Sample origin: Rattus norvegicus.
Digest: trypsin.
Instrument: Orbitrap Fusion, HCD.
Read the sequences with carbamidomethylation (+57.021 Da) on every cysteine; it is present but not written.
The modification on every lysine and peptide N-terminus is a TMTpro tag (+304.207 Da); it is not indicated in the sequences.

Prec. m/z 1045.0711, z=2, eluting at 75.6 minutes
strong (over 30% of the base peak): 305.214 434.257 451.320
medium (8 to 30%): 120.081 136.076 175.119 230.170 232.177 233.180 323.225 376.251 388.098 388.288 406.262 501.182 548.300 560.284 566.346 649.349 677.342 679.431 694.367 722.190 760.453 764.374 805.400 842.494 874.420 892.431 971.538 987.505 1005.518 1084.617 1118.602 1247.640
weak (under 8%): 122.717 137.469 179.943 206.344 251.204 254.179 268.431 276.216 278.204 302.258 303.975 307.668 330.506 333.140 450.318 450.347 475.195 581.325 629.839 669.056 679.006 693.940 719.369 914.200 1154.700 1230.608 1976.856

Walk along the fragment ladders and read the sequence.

Charge 2+ and m/z 1045.0711 put the neutral mass of the precursor at 2088.128 Da.

y series, read from the C-terminus, beginning at water plus a proton (19.018):
y1 451.320: +432.302 = K(+304.21)
y2 566.346: +115.026 = D
y3 679.431: +113.085 = L/I
y4 842.494: +163.063 = Y
y5 971.538: +129.044 = E
y6 1084.617: +113.079 = L/I
Delta (MH+ - last y): 1004.52 = a stretch of undetermined residues

b ladder from the N-terminus, baseline proton = 1.007:
b1 434.257: +433.250 = E with the terminal +304.21
b2 548.300: +114.043 = N
b3 677.342: +129.042 = E
b4 805.400: +128.058 = Q
b5 892.431: +87.031 = S
b6 1005.518: +113.087 = L/I
b7 1118.602: +113.084 = L/I
b8 1247.640: +129.038 = E

ENEQSLLEYLDK, calculated mass 2088.124 Da, is the peptide that was matched. Note that the steps do not separate L from I.

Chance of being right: 99%
Assignments:
451.320 y1
566.346 y2
679.431 y3
842.494 y4
971.538 y5
1084.617 y6
434.257 b1
548.300 b2
677.342 b3
805.400 b4
892.431 b5
1005.518 b6
1118.602 b7
1247.640 b8
874.420 b5-H2O
987.505 b6-H2O
1230.608 b8-NH3
406.262 a1
649.349 a3
136.076 imm(Y)
305.214 intact tag